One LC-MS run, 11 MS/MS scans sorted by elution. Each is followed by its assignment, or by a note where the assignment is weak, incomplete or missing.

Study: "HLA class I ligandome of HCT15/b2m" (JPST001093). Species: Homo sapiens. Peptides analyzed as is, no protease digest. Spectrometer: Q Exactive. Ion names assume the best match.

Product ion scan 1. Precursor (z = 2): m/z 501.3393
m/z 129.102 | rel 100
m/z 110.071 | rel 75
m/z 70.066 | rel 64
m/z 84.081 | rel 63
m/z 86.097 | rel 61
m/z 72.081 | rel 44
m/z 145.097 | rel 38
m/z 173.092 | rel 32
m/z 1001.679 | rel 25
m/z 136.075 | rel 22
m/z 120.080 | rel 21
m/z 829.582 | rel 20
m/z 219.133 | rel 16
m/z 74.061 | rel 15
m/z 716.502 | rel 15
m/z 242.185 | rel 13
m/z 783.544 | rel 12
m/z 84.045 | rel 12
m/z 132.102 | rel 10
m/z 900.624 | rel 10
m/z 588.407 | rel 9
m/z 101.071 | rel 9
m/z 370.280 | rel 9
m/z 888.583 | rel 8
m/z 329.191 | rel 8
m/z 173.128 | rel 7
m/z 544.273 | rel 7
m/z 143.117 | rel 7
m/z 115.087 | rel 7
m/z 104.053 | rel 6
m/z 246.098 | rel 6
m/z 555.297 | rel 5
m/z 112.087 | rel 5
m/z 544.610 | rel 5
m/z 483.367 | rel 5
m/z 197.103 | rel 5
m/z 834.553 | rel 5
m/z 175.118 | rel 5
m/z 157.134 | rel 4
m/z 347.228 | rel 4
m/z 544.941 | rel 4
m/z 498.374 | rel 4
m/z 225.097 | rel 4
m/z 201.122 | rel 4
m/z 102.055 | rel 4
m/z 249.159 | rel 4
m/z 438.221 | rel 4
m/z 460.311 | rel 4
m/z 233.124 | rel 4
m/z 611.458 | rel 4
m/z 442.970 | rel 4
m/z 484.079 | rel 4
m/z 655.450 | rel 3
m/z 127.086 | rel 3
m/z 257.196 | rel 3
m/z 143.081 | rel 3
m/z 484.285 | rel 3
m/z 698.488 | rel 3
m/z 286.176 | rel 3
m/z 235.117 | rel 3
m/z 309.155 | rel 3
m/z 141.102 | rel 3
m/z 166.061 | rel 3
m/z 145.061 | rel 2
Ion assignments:
132.10: y1
219.13: y2
347.23: y3
460.31: y4
588.41: y5
716.50: y6
829.58: y7
900.62: y8
173.09: b2
286.18: b3
655.45: b6
783.54: b7
201.12: y2-H2O
698.49: y6-H2O
74.06: a1
145.10: a2
370.28: int LKK
483.37: int LKKL
498.37: int KKLK
84.08: K-NH3 immonium
86.10: L/I immonium
Candidates: {"TALKKLKSL": 0.99}
Formula: C46H88N12O12
Intensity explained: 39%
Bonds covered: 8 of 8
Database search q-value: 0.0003
Precursor neutral mass: 1000.664 Da

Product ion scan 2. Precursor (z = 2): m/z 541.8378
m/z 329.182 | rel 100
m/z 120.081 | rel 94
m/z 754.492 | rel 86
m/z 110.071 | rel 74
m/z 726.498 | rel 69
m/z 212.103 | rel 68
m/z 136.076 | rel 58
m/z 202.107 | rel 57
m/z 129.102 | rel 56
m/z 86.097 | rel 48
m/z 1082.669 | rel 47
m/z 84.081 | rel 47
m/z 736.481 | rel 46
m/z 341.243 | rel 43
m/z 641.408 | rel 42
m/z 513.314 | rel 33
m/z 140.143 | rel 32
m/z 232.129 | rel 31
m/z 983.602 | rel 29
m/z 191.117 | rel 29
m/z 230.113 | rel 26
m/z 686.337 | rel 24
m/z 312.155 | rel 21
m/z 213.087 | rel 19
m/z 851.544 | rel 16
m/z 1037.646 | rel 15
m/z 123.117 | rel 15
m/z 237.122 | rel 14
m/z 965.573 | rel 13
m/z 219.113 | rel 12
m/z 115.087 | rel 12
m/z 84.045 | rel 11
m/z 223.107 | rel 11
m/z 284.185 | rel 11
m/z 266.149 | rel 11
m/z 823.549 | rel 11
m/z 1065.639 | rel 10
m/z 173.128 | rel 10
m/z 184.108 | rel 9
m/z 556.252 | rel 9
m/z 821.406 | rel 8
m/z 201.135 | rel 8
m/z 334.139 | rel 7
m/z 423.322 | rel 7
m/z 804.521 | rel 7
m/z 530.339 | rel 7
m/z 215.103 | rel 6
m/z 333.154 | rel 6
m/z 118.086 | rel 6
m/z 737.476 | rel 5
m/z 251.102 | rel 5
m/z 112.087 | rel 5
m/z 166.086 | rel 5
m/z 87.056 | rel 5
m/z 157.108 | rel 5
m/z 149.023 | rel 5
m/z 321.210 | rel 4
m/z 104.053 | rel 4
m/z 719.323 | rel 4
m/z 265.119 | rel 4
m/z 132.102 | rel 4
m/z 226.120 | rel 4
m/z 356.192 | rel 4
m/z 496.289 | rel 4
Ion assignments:
118.09: y1
232.13: y2
329.18: y3
513.31: b4
641.41: b5
321.21: b5^2
754.49: b6
851.54: b7
215.10: y2-NH3
312.16: y3-NH3
496.29: b4-NH3
736.48: b6-H2O
726.50: a6
823.55: a7
1082.67: prec
84.08: K-NH3 immonium
86.10: L/I immonium
87.06: N immonium
112.09: R-NH3 immonium
Candidates: {"RLKDKIPNV": 0.99}
Formula: C48H87N15O13
Intensity explained: 42%
Bonds covered: 5 of 8
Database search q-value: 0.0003
Precursor neutral mass: 1081.661 Da

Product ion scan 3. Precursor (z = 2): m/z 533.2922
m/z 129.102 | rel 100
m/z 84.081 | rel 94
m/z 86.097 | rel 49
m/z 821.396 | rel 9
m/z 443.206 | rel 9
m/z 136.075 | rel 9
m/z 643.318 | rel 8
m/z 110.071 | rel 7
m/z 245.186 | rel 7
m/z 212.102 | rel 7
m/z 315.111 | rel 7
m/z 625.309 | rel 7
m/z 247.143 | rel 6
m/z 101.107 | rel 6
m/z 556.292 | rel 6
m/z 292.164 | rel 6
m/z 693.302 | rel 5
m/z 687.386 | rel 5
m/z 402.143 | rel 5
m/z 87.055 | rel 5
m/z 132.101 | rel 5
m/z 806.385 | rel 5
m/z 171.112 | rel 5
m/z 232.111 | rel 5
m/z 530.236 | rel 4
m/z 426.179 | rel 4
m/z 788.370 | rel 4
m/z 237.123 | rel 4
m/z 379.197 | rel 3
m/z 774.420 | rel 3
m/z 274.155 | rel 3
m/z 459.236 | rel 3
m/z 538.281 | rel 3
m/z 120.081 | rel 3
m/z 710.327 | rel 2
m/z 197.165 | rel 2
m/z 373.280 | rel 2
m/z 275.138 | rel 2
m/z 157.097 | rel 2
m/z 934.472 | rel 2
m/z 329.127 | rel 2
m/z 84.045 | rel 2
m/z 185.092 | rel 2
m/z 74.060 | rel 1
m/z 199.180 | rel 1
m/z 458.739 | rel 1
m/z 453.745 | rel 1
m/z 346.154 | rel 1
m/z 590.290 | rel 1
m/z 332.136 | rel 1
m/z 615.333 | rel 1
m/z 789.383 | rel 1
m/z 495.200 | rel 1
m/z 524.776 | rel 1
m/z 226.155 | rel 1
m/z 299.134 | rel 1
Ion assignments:
132.10: y1
245.19: y2
373.28: y3
687.39: y6
774.42: y7
292.16: b2
379.20: b3
590.29: b5
693.30: b6
821.40: b7
934.47: b8
274.16: b2-H2O
275.14: b2-NH3
458.74: b8-H2O^2
459.24: b8-NH3^2
101.11: a1
524.78: prec-NH3^2
299.13: int SPN
315.11: int PNC
346.15: int NCK
402.14: int SPNC
443.21: int PNCK
556.29: int PNCKL
84.08: K-NH3 immonium
86.10: L/I immonium
87.06: N immonium
136.08: Y immonium
Candidates: {"KYSPNCKLL": 0.99}
Formula: C48H80N12O13S
Intensity explained: 57%
Bonds covered: 6 of 8
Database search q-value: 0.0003
Precursor neutral mass: 1064.570 Da

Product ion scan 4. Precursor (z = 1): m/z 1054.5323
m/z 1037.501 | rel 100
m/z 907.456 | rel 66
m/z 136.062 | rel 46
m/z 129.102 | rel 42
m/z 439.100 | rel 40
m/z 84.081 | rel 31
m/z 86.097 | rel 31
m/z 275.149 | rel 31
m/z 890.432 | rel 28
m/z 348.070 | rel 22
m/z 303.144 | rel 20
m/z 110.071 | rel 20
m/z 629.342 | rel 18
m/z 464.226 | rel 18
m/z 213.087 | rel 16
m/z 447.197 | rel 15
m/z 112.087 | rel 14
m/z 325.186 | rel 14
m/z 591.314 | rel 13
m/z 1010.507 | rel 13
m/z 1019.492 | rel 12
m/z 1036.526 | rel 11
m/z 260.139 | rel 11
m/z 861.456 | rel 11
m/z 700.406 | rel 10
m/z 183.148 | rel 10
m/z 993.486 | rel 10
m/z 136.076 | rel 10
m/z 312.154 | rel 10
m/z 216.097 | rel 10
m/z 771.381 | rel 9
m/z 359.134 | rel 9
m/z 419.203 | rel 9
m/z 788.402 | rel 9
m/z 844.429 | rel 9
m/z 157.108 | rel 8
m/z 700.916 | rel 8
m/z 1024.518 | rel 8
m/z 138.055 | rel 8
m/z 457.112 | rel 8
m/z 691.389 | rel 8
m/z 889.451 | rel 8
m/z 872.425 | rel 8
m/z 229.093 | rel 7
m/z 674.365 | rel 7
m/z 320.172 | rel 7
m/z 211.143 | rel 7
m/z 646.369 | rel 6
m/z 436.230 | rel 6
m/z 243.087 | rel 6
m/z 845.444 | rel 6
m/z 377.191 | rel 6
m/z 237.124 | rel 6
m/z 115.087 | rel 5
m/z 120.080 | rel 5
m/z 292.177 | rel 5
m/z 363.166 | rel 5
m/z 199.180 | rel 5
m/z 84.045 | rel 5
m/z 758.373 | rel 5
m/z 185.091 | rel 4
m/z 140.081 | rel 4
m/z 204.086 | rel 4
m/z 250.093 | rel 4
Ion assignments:
591.31: y5
320.17: b2
377.19: b3
464.23: b4
674.37: b6
788.40: b7
889.45: b8
363.17: y3-H2O
447.20: b4-NH3
771.38: b7-NH3
872.43: b8-NH3
292.18: a2
436.23: a4
646.37: a6
861.46: a8
1036.53: prec-H2O
1037.50: prec-NH3
325.19: int PIN
86.10: L/I immonium
112.09: R-NH3 immonium
120.08: F immonium
136.08: Y immonium
Candidates: {"RYGSPINTF": 0.99}
Formula: C48H71N13O14
Intensity explained: 34%
Bonds covered: 6 of 8
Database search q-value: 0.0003
Precursor neutral mass: 1053.525 Da

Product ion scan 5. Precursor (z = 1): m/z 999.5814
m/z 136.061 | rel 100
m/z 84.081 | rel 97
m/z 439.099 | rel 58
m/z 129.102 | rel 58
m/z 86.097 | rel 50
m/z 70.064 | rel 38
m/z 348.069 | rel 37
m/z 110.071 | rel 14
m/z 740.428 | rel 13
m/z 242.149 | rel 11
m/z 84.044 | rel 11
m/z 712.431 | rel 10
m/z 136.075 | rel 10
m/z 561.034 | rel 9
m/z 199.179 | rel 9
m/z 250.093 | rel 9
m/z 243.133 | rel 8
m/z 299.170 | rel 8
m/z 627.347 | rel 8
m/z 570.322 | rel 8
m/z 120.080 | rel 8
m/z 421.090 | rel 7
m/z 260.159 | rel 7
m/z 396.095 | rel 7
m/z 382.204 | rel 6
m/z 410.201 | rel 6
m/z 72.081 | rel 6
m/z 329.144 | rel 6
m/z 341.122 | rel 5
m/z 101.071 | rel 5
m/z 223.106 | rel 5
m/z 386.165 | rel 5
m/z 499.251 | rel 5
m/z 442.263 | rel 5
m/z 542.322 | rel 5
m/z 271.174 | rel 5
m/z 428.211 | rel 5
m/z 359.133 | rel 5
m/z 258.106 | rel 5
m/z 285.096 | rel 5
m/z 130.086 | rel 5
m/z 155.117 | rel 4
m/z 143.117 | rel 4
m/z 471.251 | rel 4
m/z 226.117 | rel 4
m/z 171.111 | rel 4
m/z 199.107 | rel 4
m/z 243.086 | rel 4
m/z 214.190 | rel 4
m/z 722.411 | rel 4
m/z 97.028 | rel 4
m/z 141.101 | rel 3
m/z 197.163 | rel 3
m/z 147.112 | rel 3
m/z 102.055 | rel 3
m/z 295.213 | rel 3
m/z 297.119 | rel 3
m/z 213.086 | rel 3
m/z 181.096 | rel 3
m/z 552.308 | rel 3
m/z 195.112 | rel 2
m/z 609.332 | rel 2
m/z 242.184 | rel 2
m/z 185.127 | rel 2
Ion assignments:
260.16: y2
242.18: b2
442.26: b4
570.32: b6
627.35: b7
740.43: b8
242.15: y2-H2O
552.31: b6-H2O
609.33: b7-H2O
722.41: b8-H2O
214.19: a2
712.43: a8
84.04: E-H2O immonium
84.08: K-NH3 immonium
86.10: L/I immonium
101.07: Q immonium
102.06: E immonium
Candidates: {"KLAEGAGIQL": 0.90}
Formula: C44H78N12O14
Intensity explained: 32%
Bonds covered: 5 of 9
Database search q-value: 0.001
Precursor neutral mass: 998.574 Da

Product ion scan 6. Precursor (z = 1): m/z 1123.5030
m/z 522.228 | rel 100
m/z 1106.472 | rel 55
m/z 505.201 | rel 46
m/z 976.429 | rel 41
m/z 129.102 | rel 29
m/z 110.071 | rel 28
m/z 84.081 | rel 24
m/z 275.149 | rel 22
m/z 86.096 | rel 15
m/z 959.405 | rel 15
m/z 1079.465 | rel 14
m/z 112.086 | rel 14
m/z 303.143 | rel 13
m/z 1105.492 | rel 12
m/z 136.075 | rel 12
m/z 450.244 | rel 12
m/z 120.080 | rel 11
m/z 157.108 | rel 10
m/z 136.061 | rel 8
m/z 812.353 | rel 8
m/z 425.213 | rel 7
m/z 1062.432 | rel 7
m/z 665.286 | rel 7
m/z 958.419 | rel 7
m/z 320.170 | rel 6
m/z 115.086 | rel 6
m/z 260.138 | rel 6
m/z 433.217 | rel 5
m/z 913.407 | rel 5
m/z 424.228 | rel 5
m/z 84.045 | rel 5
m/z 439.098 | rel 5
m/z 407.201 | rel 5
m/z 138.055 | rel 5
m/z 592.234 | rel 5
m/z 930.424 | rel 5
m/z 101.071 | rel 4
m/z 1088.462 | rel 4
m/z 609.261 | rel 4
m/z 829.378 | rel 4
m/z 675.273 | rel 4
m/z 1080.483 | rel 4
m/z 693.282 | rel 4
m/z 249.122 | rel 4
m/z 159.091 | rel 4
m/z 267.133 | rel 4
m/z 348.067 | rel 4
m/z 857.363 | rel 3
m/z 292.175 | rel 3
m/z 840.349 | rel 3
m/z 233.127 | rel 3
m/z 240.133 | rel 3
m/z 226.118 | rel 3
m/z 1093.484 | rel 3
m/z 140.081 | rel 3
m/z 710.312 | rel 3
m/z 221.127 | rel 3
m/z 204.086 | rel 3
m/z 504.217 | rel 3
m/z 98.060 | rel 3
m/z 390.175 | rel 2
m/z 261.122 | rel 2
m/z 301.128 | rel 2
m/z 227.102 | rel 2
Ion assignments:
267.13: y2
320.17: b2
407.20: b3
522.23: b4
609.26: b5
710.31: b6
857.36: b7
958.42: b8
249.12: y2-H2O
504.22: b4-H2O
505.20: b4-NH3
592.23: b5-NH3
693.28: b6-NH3
840.35: b7-NH3
292.18: a2
829.38: a7
930.42: a8
1105.49: prec-H2O
1106.47: prec-NH3
112.09: R-NH3 immonium
120.08: F immonium
136.08: Y immonium
Candidates: {"RYSDSTFTF": 0.99}
Formula: C51H70N12O17
Intensity explained: 46%
Bonds covered: 7 of 8
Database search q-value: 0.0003
Precursor neutral mass: 1122.496 Da

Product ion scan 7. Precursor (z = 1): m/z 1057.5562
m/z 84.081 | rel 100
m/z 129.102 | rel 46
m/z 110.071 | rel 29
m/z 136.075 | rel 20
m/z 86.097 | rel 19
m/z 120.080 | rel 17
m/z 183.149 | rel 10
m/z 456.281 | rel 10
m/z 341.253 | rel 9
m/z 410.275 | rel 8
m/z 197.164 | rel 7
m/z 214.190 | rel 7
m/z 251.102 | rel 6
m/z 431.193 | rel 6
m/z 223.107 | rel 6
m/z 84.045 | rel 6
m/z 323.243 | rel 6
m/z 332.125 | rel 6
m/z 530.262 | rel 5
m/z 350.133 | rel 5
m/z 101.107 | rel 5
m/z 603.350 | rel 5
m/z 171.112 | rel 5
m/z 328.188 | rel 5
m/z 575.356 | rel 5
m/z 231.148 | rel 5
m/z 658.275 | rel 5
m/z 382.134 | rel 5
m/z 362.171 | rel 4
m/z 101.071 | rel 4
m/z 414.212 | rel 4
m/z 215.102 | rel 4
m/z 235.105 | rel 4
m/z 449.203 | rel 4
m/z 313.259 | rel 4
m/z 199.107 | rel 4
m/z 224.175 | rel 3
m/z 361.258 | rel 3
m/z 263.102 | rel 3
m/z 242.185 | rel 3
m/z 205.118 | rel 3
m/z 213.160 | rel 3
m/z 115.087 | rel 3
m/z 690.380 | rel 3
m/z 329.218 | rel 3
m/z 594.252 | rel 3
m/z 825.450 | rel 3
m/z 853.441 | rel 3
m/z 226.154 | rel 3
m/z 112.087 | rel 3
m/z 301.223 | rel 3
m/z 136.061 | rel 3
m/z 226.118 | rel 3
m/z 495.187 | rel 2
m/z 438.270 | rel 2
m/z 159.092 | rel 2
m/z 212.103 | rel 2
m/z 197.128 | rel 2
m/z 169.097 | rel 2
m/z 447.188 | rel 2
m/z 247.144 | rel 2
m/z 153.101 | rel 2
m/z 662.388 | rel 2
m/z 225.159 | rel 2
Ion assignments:
205.12: y2
242.19: b2
341.25: b3
456.28: b4
603.35: b5
690.38: b6
853.44: b7
438.27: b4-H2O
101.11: a1
214.19: a2
313.26: a3
575.36: a5
662.39: a6
825.45: a7
328.19: int IVD
332.13: int DFS-H2O
350.13: int DFS
362.17: int VDF
449.20: int VDFS
84.08: K-NH3 immonium
86.10: L/I immonium
120.08: F immonium
136.08: Y immonium
Candidates: {"KIVDFSYSV": 0.99}
Formula: C50H76N10O15
Intensity explained: 52%
Bonds covered: 6 of 8
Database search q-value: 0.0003
Precursor neutral mass: 1056.549 Da

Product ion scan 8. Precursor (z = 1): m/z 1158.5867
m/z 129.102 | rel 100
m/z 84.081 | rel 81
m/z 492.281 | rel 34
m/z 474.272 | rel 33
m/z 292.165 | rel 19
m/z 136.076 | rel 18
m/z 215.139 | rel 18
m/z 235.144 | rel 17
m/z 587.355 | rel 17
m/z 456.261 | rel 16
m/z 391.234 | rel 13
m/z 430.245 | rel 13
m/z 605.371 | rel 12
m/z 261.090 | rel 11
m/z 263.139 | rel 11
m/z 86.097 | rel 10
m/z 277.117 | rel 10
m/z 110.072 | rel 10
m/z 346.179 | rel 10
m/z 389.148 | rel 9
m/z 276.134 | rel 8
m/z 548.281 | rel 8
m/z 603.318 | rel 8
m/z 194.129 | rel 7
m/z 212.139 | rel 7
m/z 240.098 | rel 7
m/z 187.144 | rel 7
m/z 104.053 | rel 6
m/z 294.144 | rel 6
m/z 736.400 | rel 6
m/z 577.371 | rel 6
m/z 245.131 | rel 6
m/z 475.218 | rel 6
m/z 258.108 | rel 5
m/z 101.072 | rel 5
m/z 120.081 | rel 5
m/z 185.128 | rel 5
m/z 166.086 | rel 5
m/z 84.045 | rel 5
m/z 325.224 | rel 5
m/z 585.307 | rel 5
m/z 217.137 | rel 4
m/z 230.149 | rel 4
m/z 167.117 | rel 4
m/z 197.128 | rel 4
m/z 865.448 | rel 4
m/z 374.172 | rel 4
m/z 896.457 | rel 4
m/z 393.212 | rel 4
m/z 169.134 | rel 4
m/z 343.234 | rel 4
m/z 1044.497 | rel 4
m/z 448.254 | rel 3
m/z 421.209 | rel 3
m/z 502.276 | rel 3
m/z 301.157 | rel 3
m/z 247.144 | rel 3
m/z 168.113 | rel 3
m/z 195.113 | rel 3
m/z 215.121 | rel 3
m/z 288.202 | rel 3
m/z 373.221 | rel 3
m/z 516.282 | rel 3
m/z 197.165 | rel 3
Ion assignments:
166.09: y1
294.14: y2
896.46: y7
263.14: b2
391.23: b3
492.28: b4
605.37: b5
736.40: b6
865.45: b7
276.13: y2-H2O
474.27: b4-H2O
587.36: b5-H2O
235.14: a2
577.37: a5
325.22: int KTI-H2O
343.23: int KTI
346.18: int TIM
374.17: int IME
389.15: int MEQ
393.21: int YKT
84.05: E-H2O immonium
84.08: K-NH3 immonium
86.10: L/I immonium
101.07: Q immonium
104.05: M immonium
120.08: F immonium
136.08: Y immonium
Candidates: {"VYKTIMEQF": 0.99}
Formula: C54H83N11O15S
Intensity explained: 51%
Bonds covered: 7 of 8
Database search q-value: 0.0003
Precursor neutral mass: 1157.579 Da

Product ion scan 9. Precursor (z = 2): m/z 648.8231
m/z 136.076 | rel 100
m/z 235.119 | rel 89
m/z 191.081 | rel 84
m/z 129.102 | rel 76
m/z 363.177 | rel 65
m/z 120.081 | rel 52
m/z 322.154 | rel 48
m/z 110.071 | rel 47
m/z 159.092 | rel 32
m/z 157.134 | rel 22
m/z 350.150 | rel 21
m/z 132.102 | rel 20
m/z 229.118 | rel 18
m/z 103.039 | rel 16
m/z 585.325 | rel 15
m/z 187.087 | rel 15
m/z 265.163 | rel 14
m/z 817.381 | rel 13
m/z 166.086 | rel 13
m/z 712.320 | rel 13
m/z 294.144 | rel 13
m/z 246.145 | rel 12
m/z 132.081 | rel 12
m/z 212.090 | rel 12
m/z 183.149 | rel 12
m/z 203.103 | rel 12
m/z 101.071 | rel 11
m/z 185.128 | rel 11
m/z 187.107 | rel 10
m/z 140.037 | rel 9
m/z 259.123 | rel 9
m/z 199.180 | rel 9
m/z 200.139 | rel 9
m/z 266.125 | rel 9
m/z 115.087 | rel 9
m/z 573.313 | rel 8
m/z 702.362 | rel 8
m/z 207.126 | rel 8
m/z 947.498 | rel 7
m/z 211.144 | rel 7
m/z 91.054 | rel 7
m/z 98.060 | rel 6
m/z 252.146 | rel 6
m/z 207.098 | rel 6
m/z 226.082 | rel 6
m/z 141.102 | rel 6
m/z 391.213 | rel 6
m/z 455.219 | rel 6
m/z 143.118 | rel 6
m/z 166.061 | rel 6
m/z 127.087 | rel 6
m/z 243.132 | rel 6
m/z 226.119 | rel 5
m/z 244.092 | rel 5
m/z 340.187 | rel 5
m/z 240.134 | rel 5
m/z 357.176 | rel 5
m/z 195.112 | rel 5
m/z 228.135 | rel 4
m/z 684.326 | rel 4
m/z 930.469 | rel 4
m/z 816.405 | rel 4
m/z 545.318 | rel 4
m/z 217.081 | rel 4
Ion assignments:
132.10: y1
246.15: y2
585.33: y5
947.50: y8
350.15: b2
712.32: b5
228.14: y2-H2O
229.12: y2-NH3
357.18: y3-H2O
930.47: y8-NH3
322.15: a2
684.33: a5
340.19: int PIE
363.18: int PHQ
573.31: int PHQPI
702.36: int PHQPIE
101.07: Q immonium
110.07: H immonium
136.08: Y immonium
159.09: W immonium
Candidates: {"YWPHQPIENL": 0.90}
Formula: C62H85N15O16
Intensity explained: 41%
Bonds covered: 4 of 9
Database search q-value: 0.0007
Precursor neutral mass: 1295.632 Da

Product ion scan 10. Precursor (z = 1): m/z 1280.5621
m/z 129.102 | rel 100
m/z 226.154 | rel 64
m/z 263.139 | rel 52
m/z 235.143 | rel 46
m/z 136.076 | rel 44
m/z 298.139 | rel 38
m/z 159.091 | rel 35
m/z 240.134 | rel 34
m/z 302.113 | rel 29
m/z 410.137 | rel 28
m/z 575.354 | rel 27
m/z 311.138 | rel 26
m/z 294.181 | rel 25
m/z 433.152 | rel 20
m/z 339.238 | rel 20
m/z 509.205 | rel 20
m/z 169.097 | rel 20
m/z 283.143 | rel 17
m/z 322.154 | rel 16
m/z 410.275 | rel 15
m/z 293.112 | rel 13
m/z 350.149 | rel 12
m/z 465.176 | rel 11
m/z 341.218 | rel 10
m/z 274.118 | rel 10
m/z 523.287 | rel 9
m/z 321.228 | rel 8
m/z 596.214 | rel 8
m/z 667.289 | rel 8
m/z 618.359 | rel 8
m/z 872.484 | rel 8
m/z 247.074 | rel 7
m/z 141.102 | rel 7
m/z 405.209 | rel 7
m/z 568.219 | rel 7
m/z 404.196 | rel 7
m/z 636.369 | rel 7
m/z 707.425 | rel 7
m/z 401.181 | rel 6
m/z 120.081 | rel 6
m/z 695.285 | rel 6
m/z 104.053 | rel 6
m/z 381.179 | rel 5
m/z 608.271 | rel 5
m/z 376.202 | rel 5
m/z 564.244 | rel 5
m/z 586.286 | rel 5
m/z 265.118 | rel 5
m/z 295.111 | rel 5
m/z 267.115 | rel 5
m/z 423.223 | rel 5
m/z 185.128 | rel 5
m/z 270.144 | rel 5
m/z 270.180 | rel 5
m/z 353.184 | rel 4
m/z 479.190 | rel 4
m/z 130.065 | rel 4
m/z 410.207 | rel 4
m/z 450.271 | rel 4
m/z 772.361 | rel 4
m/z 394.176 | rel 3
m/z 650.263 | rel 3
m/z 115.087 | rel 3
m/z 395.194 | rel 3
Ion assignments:
294.18: y2
423.22: y3
586.29: y4
772.36: y5
263.14: b2
394.18: b3
509.21: b4
695.29: b5
405.21: y3-H2O
235.14: a2
667.29: a5
410.14: int YMD
433.15: int MDW
465.18: int DWY
479.19: int WYE
596.21: int YMDW
104.05: M immonium
120.08: F immonium
136.08: Y immonium
159.09: W immonium
Candidates: {"VYMDWYEKF": 0.99}
Formula: C63H81N11O16S
Intensity explained: 36%
Bonds covered: 6 of 8
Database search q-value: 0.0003
Precursor neutral mass: 1279.555 Da

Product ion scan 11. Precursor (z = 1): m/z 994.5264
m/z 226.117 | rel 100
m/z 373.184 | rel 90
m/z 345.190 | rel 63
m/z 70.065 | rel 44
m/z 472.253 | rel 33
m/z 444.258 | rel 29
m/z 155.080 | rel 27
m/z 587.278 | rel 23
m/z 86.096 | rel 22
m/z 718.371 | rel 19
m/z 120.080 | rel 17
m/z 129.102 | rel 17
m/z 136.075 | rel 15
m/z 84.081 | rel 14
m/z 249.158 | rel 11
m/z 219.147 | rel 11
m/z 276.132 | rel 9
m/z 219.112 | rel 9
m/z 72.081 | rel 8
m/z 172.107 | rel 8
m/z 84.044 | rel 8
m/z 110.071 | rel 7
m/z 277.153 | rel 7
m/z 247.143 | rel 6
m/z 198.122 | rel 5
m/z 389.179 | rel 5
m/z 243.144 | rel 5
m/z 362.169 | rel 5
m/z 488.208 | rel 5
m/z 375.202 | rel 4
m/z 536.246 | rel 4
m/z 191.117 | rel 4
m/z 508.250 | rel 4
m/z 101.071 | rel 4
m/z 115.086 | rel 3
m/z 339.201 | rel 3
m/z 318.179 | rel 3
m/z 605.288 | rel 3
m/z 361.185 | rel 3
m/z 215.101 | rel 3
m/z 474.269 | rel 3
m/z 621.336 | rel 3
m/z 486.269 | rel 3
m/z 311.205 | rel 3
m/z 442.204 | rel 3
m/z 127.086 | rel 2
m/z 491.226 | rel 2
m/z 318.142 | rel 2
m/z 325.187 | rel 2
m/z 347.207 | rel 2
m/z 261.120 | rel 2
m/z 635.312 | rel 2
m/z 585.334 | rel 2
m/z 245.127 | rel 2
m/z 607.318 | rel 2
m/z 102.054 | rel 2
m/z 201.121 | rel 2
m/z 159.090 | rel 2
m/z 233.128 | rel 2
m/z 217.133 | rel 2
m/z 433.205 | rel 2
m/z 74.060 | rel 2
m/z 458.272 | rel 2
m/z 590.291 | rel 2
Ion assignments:
621.34: y6
718.37: y7
277.15: b2
249.16: a2
226.12: int PGA
276.13: int GAF
318.14: int YPG
318.18: int AFV
362.17: int FVD
373.18: int PGAF
375.20: int GAFV
389.18: int YPGA
433.21: int AFVD
472.25: int PGAFV
587.28: int PGAFVD
70.07: P immonium
72.08: V immonium
86.10: L/I immonium
120.08: F immonium
136.08: Y immonium
Candidates: {"IYPGAFVDL": 0.75, "FPQVLYLD": 0.05}
The evidence is split between these peptides.
Precursor neutral mass: 993.519 Da